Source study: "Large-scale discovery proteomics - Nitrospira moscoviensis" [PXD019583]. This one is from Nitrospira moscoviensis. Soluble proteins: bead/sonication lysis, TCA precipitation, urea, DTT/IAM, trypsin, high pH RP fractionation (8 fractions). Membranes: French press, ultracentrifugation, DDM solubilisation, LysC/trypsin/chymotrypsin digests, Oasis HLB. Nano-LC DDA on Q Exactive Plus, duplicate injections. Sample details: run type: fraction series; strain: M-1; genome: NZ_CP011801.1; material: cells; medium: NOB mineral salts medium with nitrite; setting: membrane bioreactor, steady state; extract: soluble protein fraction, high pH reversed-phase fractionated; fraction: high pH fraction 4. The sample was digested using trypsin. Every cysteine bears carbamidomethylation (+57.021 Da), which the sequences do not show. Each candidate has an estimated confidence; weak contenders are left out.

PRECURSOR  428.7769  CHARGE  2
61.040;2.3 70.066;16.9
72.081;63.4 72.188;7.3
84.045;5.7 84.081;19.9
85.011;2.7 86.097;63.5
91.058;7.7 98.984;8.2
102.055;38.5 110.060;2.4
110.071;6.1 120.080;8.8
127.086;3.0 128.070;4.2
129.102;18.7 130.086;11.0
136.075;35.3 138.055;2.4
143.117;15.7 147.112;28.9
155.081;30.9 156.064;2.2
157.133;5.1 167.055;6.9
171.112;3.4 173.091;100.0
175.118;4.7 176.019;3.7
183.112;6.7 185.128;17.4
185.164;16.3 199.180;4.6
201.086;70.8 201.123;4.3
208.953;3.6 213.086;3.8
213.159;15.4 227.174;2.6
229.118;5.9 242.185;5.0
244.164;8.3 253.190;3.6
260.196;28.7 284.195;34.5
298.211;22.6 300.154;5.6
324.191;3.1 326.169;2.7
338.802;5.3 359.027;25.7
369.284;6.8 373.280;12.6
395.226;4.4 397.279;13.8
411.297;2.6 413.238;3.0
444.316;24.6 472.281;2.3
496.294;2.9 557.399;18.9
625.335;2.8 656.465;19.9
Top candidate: AEVIALLK [99%]
Modified residues: none | Elemental formula: C40H73N9O11 | Theoretical neutral mass: 855.5430 Da | Precursor mass error: -4.3 ppm | Precursor neutral mass: 855.539 Da | Residues whose order the peaks leave open: A1-E2
Annotation: 72.08: imm. V; 84.05: imm. E-H2O; 84.08: imm. K-NH3; 86.10: imm. L/I; 102.06: imm. E; 129.10: y1-H2O; 130.09: y1-NH3; 147.11: y1; 157.13: internal IA-CO; 173.09: a2; 185.13: internal IA; 185.16: internal VI-CO; 199.18: internal LL-CO; 201.09: b2; 201.12: internal EV-CO; 213.16: internal VI; 227.17: internal LL; 229.12: internal EV; 242.19: y2-H2O; 260.20: y2; 284.20: internal VIA; 298.21: internal IAL; 300.15: b3; 373.28: y3; 395.23: b4-H2O; 397.28: internal VIAL; 411.30: internal IALL; 413.24: b4; 444.32: y4; 557.40: y5; 656.47: y6